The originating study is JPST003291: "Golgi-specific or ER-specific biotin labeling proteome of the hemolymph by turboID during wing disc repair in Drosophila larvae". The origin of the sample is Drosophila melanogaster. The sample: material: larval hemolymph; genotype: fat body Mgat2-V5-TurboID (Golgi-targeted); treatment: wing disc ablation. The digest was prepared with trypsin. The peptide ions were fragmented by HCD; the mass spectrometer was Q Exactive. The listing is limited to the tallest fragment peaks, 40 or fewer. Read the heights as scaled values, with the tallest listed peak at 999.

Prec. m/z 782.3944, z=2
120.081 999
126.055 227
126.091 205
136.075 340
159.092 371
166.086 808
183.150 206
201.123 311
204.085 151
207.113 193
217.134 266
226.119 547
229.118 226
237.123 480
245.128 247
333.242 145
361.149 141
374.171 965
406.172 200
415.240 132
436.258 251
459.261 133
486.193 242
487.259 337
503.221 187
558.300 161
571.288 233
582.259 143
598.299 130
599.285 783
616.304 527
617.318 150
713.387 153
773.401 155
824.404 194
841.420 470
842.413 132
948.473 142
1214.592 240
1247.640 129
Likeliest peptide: AYGNPLPQPFEIAF (high, 99%)
Modifications: none | Formula: C76H106N16O20 | Calculated mass: 1562.7769 Da | Mass error: -1.7 ppm | Matched intensity: 69% | Backbone bonds with an ion: 7 of 13 | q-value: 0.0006 | Measured neutral mass: 1562.774 Da | Order taken from the database: A1-N4, P7-Q8, P9-E11
Fragment matches:
120.081	F immonium
136.075	Y immonium
166.086	y1
207.113	a2
217.134	internal PF-CO
226.119	internal PQ
237.123	y2
245.128	internal PF
374.171	internal PFE
406.172	b4
436.258	internal PLPQ
486.193	b5-NH3
503.221	b5
598.299	b6-H2O
599.285	b6-NH3
616.304	b6
773.401	precursor-H2O(2+)
824.404	b8-NH3
841.420	b8
948.473	y8
1214.592	b11